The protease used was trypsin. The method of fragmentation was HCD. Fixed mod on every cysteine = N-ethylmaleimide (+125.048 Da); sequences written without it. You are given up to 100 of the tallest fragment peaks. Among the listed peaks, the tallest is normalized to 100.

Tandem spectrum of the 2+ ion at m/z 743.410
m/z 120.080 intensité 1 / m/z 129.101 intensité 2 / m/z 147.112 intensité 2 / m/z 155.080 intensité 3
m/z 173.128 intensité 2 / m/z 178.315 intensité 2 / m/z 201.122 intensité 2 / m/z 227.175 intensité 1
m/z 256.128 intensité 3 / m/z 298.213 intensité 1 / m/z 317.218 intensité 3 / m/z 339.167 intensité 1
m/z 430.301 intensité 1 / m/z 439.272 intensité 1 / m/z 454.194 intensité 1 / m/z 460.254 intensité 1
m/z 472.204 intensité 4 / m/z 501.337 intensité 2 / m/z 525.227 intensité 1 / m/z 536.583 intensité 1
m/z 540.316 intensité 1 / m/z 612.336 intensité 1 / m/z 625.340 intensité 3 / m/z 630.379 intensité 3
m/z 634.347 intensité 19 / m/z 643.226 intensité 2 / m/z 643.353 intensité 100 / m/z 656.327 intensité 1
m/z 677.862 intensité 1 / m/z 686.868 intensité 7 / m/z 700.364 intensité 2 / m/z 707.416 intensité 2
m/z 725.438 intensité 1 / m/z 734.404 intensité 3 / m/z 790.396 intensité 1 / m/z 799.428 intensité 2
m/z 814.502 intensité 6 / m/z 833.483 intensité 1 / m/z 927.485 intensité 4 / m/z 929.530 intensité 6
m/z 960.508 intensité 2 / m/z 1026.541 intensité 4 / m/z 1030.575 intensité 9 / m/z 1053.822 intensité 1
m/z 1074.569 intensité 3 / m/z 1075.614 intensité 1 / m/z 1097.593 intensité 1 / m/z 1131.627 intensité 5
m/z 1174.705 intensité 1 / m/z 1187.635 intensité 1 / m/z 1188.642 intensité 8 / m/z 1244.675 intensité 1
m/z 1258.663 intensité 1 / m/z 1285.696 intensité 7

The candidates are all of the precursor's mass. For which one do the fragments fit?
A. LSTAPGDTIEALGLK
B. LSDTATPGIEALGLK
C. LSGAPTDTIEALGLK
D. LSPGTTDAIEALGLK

D = LSPGTTDAIEALGLK. Count the b and y ions that match: 9 for A, 9 for B, 9 for C and 14 for D.

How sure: 99%
Peaks accounted for: {"y1 +K": 147.11, "y3 +GL": 317.22, "y4 +L": 430.30, "y5 +A": 501.34, "y6 +E": 630.38, "y8 +AI": 814.50, "y9 +D": 929.53, "y10 +T": 1030.58, "y11 +T": 1131.63, "y12 +G": 1188.64, "y13 +P": 1285.70, "y13(2+)": 643.35, "y14(2+) +S": 686.87, "b2 +LS": 201.12, "y1-18": 129.10, "y13-18(2+)": 634.35, "y14-18(2+)": 677.86, "a2": 173.13, "p-18(2+)": 734.40, "internal-PG": 155.08, "internal-PGT": 256.13, "internal-PGTTD": 472.20}